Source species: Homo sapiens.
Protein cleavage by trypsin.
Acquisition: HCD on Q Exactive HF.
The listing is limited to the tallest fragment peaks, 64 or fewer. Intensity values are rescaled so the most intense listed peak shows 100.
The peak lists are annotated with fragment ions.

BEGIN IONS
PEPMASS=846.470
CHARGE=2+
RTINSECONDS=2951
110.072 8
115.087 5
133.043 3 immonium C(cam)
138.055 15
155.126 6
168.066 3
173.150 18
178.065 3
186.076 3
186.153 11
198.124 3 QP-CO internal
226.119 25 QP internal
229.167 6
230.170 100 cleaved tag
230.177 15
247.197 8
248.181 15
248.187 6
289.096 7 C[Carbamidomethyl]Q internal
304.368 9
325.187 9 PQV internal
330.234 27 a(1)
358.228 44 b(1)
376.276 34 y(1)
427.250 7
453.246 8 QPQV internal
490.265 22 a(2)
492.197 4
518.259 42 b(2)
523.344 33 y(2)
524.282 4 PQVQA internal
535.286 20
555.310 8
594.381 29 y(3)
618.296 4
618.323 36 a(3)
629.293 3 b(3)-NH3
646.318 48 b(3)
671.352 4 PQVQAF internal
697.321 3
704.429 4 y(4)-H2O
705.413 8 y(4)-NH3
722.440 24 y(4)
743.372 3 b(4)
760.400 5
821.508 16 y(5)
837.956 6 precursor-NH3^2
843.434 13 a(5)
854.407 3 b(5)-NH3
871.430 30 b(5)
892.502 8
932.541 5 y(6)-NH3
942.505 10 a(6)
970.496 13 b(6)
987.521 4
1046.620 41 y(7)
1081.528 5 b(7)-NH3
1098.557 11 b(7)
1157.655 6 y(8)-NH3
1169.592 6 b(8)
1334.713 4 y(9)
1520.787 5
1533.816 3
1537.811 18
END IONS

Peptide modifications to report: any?
Yes. Modification entry: a TMT 6/10/11-plex tag on the N-terminus, carbamidomethylation on C2 and a TMT 6/10/11-plex tag on K10.

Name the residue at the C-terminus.
Lysine [K].

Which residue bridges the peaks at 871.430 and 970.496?
Between the peaks lies a gap of 99.066, matching valine (V), for which the residue mass is 99.068.

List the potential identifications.
[TMT6plex]-QC[Carbamidomethyl]QPQVQAFK[TMT6plex]
Reliability: 99%
Runners-up: none

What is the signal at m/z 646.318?
The ion b(3) accounts for m/z 646.318: the first 3 residues (QCQ), charge 1+.

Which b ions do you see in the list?
b1, b2, b3, b4, b5, b6, b7 and b8.

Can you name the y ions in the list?
y1, y2, y3, y4, y5, y7 and y9.